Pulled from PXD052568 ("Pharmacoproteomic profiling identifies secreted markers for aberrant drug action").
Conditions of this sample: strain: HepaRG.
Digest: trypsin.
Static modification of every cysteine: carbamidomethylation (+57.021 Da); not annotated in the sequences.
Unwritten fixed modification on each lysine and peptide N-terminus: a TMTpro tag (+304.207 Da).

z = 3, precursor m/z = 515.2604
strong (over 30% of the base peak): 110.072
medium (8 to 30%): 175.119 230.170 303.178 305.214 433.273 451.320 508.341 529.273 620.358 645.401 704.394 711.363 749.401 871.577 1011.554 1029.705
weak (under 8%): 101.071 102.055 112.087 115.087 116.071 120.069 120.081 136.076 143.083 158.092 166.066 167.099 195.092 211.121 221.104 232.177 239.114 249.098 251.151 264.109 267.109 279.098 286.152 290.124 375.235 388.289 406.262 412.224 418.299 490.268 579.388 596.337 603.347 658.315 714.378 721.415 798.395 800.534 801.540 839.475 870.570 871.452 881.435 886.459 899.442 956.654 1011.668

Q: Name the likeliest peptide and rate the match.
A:
* LSDEHEPEQR - 0.99

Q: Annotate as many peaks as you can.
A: 101.071 (imm Q) | 102.055 (imm E) | 110.072 (imm H) | 112.087 (imm R-NH3) | 158.092 (y1-NH3) | 175.119 (y1) | 286.152 (y2-NH3) | 303.178 (y2) | 305.214 (cleaved tag) | 418.299 (b1) | 529.273 (y4) | 620.358 (b3) | 658.315 (y5) | 749.401 (b4) | 886.459 (b5)